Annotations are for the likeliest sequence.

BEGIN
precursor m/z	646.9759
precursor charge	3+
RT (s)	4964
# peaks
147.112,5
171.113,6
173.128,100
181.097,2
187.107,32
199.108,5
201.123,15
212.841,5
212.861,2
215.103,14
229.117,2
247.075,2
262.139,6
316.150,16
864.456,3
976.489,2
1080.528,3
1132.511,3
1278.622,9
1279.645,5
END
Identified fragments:
- 147.112: y1 +K
- 262.139: y2 +D
- 864.456: y7
- 1080.528: y9 +SE
- 1278.622: y11 +PT
- 201.123: b2 +SI
- 316.150: b3 +D
- 173.128: a2
- 171.113: internal-LG
- 181.097: internal-PT-H2O
- 187.107: internal-DV-CO
- 199.108: internal-PT
- 215.103: internal-DV
- 229.117: internal-ID
- 247.075: internal-MD
Sequence: SIDVMDPTSELGRFEDK, 0.90
Mods: none | Calculated mass: 1937.9041 Da | Error: +0.9 ppm | Bond coverage: 7 of 16 | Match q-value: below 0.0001 | Precursor neutral mass: 1937.906 Da | Order taken from the database: S1-I2, V4-D6, P7-T8, S9-E10, L11-E15

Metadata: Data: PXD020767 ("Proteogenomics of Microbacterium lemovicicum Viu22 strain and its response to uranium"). Sampled organism(s): Microbacterium sp. LEw-1055. Shotgun proteomics of the bacterium Microbacterium lemovicicum Viu22 exposed to 10 µM uranyl nitrate versus an untreated control, sampled at 30 min, 4 h and 24 h. Proteins were identified against a database derived from the strain's complete genome. Experimental condition: strain: Viu22. The proteins were cleaved with trypsin. Spectra from Q Exactive HF.